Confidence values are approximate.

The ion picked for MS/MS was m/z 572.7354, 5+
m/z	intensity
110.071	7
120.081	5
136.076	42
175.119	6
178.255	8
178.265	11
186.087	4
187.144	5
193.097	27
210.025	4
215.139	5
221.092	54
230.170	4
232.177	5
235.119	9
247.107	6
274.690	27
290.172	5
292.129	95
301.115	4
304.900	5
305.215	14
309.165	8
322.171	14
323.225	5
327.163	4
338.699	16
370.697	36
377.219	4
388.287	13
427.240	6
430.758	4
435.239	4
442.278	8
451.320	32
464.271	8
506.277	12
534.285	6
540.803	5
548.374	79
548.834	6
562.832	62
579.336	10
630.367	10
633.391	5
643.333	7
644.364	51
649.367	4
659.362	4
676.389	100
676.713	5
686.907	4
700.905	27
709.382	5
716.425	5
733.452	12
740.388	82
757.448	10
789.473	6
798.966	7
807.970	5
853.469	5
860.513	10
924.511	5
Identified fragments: 451.32 y1, 548.37 y2, 274.69 y2^2, 733.45 y4, 534.29 b2, 562.83 b5^2, 644.36 b6^2, 700.91 b7^2, 757.45 b8^2, 807.97 b9^2, 716.43 y4-NH3, 798.97 b9-H2O^2, 301.12 int. ENG, 136.08 immonium Y, 305.22 whole tag
ID: (tmtpro)-NDTGK(tmtpro)YILTIENGVGQPK(tmtpro)
Probability correct: 0.99
Chemical formula: C109[13C]21H214N26[15N]6O38; Monoisotopic mass: 2858.6323 Da; Precursor mass error: +2.9 ppm; Share of listed intensity explained: 36%; Bonds covered: 9 of 17; From protein: Titin (Ttn, A2ASS6); Organism: Mus musculus; Order taken from the database: N1-D2, T3-K5, I10-V14, G15-Q16

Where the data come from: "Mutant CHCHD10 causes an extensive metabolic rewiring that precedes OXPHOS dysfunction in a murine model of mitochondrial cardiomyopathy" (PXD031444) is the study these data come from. Species of origin: Mus musculus. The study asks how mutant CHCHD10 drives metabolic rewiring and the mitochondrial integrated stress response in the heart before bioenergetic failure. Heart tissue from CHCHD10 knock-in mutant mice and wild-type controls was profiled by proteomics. The proteins had been digested by trypsin. The measurements used Orbitrap Fusion Lumos as the mass spectrometer and HCD for fragmentation.